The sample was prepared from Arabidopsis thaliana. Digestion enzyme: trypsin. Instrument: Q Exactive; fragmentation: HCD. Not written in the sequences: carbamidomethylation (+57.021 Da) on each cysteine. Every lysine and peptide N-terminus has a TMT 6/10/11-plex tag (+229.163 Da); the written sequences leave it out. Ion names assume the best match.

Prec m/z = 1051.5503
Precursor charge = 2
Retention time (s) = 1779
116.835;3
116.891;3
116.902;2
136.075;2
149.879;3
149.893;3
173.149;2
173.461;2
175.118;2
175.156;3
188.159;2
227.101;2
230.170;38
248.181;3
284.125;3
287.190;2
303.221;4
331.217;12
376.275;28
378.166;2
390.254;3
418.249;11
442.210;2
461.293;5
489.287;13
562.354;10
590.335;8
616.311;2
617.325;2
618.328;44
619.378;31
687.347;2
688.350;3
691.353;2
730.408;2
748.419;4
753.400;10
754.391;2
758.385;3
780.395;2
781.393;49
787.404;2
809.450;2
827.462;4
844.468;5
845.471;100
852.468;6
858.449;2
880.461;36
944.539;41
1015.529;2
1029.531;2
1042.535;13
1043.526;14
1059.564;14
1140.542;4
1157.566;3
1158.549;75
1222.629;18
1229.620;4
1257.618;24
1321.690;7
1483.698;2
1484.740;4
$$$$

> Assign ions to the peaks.
376.28	y1 +K
562.35	y2 +W
619.38	y3 +G
748.42	y4 +E
845.47	y5 +P
944.54	y6 +V
1059.56	y7 +D
1222.63	y8 +Y
1321.69	y9 +V
331.22	b1 +T
418.25	b2 +S
489.29	b3 +A
618.33	b4 +E
781.39	b5 +Y
880.46	b6 +V
1043.53	b7 +Y
1158.55	b8 +D
1257.62	b9 +V
730.41	y4-18
827.46	y5-18
1140.54	b8-18
303.22	a1
390.25	a2
461.29	a3
590.34	a4
753.40	a5
852.47	a6
1015.53	a7
1229.62	a9
1042.54	parent-18^2
227.10	int. PE
284.13	int. PEG
378.17	int. VYD
136.08	imm. Y
230.17	tag ion

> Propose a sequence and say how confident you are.
1. TSAEYVYDVPEGWK, probability 0.99